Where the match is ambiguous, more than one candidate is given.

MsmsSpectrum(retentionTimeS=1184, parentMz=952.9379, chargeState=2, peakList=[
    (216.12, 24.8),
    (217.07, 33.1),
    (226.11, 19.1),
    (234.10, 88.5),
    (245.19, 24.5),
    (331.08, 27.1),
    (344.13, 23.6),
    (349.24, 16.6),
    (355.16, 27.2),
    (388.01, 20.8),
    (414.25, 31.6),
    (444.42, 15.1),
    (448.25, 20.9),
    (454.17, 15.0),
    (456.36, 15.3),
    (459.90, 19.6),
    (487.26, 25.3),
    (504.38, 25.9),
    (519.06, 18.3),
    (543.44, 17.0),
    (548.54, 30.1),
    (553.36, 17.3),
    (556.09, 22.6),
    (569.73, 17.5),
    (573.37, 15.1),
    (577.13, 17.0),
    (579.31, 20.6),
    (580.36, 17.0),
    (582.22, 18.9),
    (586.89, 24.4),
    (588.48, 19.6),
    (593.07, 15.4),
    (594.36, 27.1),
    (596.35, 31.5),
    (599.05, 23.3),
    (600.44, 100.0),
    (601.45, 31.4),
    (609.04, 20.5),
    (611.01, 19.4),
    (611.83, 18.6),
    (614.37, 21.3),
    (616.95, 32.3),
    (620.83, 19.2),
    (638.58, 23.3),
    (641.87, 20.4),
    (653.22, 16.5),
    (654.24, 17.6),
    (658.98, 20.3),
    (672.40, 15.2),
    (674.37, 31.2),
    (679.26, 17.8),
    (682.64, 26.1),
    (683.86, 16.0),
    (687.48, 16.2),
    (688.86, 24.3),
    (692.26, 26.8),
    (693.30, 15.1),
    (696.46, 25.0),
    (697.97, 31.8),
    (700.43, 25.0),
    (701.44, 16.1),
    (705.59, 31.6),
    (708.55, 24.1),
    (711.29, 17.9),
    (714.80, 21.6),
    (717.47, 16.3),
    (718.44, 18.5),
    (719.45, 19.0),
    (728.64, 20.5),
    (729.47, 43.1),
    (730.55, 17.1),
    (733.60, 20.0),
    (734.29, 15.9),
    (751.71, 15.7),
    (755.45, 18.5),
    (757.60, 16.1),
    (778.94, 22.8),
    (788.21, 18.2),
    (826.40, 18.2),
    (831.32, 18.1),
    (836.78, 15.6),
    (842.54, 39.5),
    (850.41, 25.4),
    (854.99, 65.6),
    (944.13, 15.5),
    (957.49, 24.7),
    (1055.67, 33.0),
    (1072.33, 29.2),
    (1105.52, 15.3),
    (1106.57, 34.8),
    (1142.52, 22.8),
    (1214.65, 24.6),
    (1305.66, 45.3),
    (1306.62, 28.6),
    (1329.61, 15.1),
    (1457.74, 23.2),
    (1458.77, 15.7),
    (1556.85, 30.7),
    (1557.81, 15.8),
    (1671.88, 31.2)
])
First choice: VSKGDLPQETSAN(deam)EVDSQ
Estimated confidence: 55%
Could also be: VSKGDLPQ(deam)ETSANEVDSQ (confidence 35%)
Same sequence; the site is what is uncertain.
Neutral mass: 1903.861 Da
Assigned peaks under the best match:
234.10 y2
349.24 y3
448.25 y4
487.26 b5
600.44 b6
601.45 b6 M+1
674.37 y6-H2O
692.26 y6
693.30 y6 M+1
729.47 b14(2+)
850.41 y8
944.13 precursor-H2O(2+)
1055.67 b10
1142.52 b11
1305.66 y12
1306.62 y12 M+1
1457.74 b14
1458.77 b14 M+1
1556.85 b15
1557.81 b15 M+1
1671.88 b16

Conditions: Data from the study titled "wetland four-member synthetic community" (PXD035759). Recorded for this sample: organism: Ruminiclostridium cellulolyticum + Desulfovibrio vulgaris + Methanospirillum hungatei + Methanosaeta concilii; strain: H10 + Hildenborough + JF-1 + GP6; material: cells (quad-culture cell pellet); medium: modified VM medium with 10 g/L cellulose. Peptides were generated by digestion with trypsin. Instrument: LTQ Orbitrap Elite, HCD. Expect fragment mass errors of up to 0.5 m/z.